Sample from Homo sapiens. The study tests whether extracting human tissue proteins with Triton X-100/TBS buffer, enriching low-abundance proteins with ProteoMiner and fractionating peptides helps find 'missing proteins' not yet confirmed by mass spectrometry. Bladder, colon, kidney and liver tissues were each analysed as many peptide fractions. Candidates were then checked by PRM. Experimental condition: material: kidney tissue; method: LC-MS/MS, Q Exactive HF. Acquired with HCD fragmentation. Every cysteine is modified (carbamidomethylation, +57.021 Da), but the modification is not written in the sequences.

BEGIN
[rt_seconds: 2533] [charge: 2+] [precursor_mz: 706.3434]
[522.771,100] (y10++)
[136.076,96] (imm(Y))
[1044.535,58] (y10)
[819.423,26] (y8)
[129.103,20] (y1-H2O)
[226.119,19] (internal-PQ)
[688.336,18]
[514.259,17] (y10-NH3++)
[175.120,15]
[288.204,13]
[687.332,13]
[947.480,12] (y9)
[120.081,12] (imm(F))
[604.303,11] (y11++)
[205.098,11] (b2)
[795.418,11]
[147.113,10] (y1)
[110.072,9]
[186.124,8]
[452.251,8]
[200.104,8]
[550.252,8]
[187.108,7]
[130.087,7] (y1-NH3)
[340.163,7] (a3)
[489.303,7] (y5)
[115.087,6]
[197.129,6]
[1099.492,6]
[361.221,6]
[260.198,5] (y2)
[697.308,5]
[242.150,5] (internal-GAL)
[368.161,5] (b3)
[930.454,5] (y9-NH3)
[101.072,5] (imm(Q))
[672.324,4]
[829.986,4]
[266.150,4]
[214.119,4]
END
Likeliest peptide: FGYPQNSETGALK (99%)
Mods: none | Formula: C63H94N16O21 | Monoisotopic mass: 1410.6779 Da | Explained intensity: 73% | Bond coverage: 7 of 12 | Protein match: AP-2 complex subunit mu (AP2M1, Q96CW1) | Species: Homo sapiens